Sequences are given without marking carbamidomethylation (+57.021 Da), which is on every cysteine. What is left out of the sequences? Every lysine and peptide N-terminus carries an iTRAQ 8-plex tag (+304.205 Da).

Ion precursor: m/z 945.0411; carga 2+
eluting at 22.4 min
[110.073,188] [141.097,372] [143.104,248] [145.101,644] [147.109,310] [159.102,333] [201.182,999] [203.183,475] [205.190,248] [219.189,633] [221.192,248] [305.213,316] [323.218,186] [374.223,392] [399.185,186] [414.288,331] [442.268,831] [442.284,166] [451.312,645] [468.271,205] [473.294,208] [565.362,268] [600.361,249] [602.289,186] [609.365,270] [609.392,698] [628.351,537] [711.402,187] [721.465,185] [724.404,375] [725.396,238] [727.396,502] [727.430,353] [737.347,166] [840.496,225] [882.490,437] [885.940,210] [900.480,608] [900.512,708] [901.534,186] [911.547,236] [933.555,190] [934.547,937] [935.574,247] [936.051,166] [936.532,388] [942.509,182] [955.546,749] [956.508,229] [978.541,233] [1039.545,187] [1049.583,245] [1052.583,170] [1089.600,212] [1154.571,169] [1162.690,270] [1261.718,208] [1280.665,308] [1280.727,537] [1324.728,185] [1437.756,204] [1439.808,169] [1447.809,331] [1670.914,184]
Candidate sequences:
1. HWVLDPIDGTK, 0.99
Theoretical neutral mass: 1888.0668 Da | Mass error: +0.4 ppm | Bond coverage: 9 of 10 | Taxon: Arachis hypogaea | Observed mass: 1888.068 Da
Labelled peaks: 451.312 [y1], 609.392 [y3], 724.404 [y4], 934.547 [y6], 1049.583 [y7], 1261.718 [y9], 1447.809 [y10], 442.268 [b1], 628.351 [b2], 727.430 [b3], 840.496 [b4], 955.546 [b5], 1052.583 [b6], 600.361 [a2], 936.051 [precursor-H2O++], 936.532 [precursor-NH3++], 110.073 [imm H], 305.213 [tag ion]

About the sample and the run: The origin of the sample is Arachis hypogaea. Sample details: run type: fraction series; material: shell; extract: high-pH reversed-phase peptide fraction; itraq channels: mixed treatment conditions. Proteins were digested with trypsin. Acquisition instrument: TripleTOF 5600.